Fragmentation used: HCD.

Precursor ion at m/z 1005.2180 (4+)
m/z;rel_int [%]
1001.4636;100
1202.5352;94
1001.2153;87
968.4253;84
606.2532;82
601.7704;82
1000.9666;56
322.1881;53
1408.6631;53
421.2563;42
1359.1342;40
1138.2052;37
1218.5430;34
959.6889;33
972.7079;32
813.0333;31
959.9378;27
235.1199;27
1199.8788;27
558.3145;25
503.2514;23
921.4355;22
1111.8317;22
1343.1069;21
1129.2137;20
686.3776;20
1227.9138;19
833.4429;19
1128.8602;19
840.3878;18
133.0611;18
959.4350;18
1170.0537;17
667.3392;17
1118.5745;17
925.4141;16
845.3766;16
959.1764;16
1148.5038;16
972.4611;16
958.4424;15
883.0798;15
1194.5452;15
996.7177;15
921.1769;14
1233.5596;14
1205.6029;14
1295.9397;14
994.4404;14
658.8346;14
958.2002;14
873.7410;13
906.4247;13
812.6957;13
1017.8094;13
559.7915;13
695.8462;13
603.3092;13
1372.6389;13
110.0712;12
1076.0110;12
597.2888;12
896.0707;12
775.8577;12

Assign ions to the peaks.
133.06  y1
606.25  y6
968.43  y9
1202.54  y11
601.77  y11²⁺
1372.64  y13
1076.01  y20²⁺
1170.05  y22²⁺
1343.11  y25²⁺
1199.88  y33³⁺
322.19  b3
421.26  b4
558.31  b5
686.38  b6
833.44  b7
503.25  b9²⁺
1118.57  b10
559.79  b10²⁺
1205.60  b11
603.31  b11²⁺
667.34  b12²⁺
695.85  b13²⁺
775.86  b14²⁺
840.39  b15²⁺
1218.54  b22²⁺
812.70  b22³⁺
1359.13  b25²⁺
906.42  b25³⁺
1408.66  b26²⁺
1138.21  b31³⁺
1227.91  b34³⁺
1295.94  b36³⁺
921.44  y17-H2O²⁺
925.41  b17-H2O²⁺
1000.97  prec-NH3⁴⁺
235.12  internal-PH
597.29  internal-PHPQH
110.07  H immonium
813.03  b22³⁺ M+1
1001.22  prec-NH3⁴⁺ M+1
1001.46  prec-NH3⁴⁺ M+2

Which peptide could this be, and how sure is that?
AIHVHQFGDLSQGC[+57.0215]ESTGPHYNPLAVPHPQHPGDFGN
Match probability: 0.99